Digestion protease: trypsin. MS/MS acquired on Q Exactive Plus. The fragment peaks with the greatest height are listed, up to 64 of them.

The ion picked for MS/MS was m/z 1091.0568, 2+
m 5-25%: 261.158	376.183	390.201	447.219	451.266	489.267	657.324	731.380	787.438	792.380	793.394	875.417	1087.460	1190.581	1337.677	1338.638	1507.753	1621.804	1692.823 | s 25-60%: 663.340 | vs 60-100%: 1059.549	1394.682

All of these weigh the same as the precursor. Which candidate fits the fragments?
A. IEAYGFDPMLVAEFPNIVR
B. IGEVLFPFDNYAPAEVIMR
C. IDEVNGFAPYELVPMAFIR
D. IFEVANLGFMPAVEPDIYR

D (IFEVANLGFMPAVEPDIYR). Number of matched b and y ions: 0 for A, 0 for B, 0 for C and 14 for D.

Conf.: 99%
Explained peaks: 451.266 = y3 | 663.340 = y5 | 792.380 = y6 | 1059.549 = y9 | 1190.581 = y10 | 1337.677 = y11 | 1394.682 = y12 | 1507.753 = y13 | 1621.804 = y14 | 1692.823 = y15 | 261.158 = b2 | 390.201 = b3 | 489.267 = b4 | 787.438 = b7 | 657.324 = b6-NH3 | 376.183 = internal-FEV | 447.219 = internal-FEVA